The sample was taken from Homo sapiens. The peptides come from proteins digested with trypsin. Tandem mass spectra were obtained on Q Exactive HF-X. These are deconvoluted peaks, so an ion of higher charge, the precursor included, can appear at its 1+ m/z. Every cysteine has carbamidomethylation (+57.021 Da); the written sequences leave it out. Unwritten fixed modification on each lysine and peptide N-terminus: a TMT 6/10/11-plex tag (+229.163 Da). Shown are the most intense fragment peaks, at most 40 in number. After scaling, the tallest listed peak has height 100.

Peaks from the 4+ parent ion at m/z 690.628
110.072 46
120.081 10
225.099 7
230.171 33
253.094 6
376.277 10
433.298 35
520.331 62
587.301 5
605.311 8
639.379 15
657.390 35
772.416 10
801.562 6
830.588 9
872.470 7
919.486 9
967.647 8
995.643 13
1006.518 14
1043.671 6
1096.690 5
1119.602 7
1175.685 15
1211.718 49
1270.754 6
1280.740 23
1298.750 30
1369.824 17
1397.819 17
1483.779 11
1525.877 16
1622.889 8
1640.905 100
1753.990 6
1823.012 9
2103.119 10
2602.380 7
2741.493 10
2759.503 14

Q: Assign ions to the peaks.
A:
y1+ +K 376.277
y2+ +G 433.298
y3+ +S 520.331
y4+ +H 657.390
y5+ +D 772.416
y6+ +F 919.486
y7+ +S 1006.518
y8+ +I 1119.602
b3+ +TLK 801.562
b5+ +GH 995.643
b6+ +T 1096.690
b7+ +D 1211.718
b8+ +S 1298.750
b9+ +V 1397.819
b10+ +Q 1525.877
b11+ +D 1640.905
b12+ +I 1753.990
b15+ +SFD 2103.119
y4-H2O+ 639.379
b8-H2O+ 1280.740
b11-H2O+ 1622.889
b13-H2O+ 1823.012
a5+ 967.647
a8+ 1270.754
a9+ 1369.824
parent+ 2759.503
internal HS 225.099
internal DH 253.094
immonium H 110.072
immonium F 120.081
cleaved tag 230.171

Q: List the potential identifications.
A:
1. TLKGHTDSVQDISFDHSGK, 99%

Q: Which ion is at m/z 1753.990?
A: m/z 1753.990 is labelled b12+, which refers to the first 12 residues (TLKGHTDSVQDI), charge 1+.

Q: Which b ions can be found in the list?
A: b3, b5, b6, b7, b8, b9, b10, b11, b12 and b15.

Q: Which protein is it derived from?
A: Platelet-activating factor acetylhydrolase IB subunit beta (PAFAH1B1, P43034), residues 145 to 163.